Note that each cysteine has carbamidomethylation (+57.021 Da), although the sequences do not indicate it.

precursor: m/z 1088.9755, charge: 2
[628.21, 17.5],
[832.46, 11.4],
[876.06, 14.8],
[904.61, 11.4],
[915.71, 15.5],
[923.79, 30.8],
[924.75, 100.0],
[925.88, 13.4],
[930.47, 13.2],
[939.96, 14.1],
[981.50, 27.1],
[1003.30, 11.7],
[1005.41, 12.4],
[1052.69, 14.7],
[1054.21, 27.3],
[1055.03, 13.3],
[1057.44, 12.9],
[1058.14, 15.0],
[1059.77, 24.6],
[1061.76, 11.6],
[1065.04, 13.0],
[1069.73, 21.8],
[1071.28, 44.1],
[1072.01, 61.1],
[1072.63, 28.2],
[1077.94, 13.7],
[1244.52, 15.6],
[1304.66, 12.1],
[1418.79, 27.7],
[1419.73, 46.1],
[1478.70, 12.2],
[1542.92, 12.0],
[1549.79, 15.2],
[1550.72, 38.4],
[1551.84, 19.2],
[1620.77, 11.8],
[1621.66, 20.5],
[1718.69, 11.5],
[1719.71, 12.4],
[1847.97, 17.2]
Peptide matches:
1) SENPEAMDEDEVEEIAEIK, probable, 90%
Mods: none
Molecular formula: C89H141N21O40S
Precursor mass error: -0.0 ppm
Share of listed intensity explained: 18%
Bonds covered: 7 of 18
Protein match: Uncharacterized protein (KP509_02G031700, A0A8T2V4F6)
Order taken from the database: S1-N3, P4-E5, D8-E9, V12-K19
Peak annotations: b(6) 628.21; y(16)++ 923.79; y(8) 930.47; b(9) 1003.30; y(9) 1059.77; y(12) 1418.79; y(13) 1549.79; y(14) 1620.77

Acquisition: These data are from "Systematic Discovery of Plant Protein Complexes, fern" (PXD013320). The sample was taken from Ceratopteris richardii. Sample conditions: run type: fraction series; material: frond extract; extract: native extract, size exclusion chromatography. The peptides result from digestion with trypsin. The instrument used was Orbitrap Fusion. Fragment m/z values are accurate only to about 0.5.